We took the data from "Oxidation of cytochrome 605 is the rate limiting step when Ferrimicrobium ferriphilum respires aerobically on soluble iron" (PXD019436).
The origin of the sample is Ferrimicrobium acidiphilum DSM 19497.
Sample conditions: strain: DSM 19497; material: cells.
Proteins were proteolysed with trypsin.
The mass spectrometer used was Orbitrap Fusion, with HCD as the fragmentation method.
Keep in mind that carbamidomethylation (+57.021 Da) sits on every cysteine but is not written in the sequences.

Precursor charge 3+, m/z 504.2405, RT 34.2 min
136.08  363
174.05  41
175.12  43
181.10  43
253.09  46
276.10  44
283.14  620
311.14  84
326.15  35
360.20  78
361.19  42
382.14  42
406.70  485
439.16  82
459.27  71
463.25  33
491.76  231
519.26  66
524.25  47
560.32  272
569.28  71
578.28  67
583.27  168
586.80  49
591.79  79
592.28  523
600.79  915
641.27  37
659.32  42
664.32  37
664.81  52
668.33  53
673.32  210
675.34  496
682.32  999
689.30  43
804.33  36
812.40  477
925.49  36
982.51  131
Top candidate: FYW[Dioxidation]GIHDTVNAR - 0.90
Molecular formula: C69H95N19O20; Theoretical neutral mass: 1509.7001 Da; Bond coverage: 10 of 11; Protein match: L-glyceraldehyde 3-phosphate reductase (gpr1, A0A0D8FWV0); Position in protein: 83-94; Organism: Ferrimicrobium acidiphilum; Measured neutral mass: 1509.700 Da; Residues whose order the peaks leave open: N10-A11
Ions assigned:
y11++ 682.32
y10++ 600.79
a2 283.14
y10-NH3++ 592.28
y6 675.34
y7++ 406.70
y7 812.40
Imm-Y 136.08
y5 560.32
y9++ 491.76
y11-H2O++ 673.32
y9 982.51
b2 311.14
int. YW[Dioxidation]G 439.16
y10-H2O++ 591.79
y3 360.20
y4 459.27
int. HD 253.09
int. W[Dioxidation]G 276.10
y1 175.12
int. YW[Dioxidation] 382.14
y8 925.49
y8++ 463.25